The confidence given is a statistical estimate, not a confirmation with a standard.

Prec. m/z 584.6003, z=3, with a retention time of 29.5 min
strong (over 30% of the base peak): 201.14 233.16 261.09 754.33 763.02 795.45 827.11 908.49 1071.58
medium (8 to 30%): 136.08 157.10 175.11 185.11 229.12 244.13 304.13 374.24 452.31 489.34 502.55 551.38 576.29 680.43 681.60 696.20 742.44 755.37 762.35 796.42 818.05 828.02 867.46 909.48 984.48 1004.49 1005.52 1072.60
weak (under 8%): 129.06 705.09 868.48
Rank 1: VEDQEFHISSFEER
Conf.: 99%
Lower-ranked matches: nothing close
Elemental formula: C76H110N20O28
Cleavages seen: 9 of 13
From protein: Titin (Ttn, A2ASS6)
Taxon: Mus musculus
Order taken from the database: Q4-E5, S9-E12
Assigned peaks: 175.11: y1, 304.13: y2, 754.33: y6, 867.46: y7, 1004.49: y8, 576.29: y9++, 705.09: y11++, 762.35: y12++, 827.11: y13++, 229.12: b2, 157.10: y1-H2O, 818.05: y13-H2O++, 201.14: a2, 755.37: y6 13C, 868.48: y7 13C, 1005.52: y8 13C

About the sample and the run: The sample was taken from Mus musculus. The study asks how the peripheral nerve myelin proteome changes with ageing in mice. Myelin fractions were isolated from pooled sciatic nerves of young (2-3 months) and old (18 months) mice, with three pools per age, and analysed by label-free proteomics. Experimental condition: strain: C57BL/6J; material: sciatic nerve myelin fraction (pooled nerves); extract: myelin isolated by sucrose gradient ultracentrifugation. Digest: trypsin. Spectra from Orbitrap Fusion Lumos, fragmentation method HCD. MS2 resolution: low (0.5 m/z tolerance).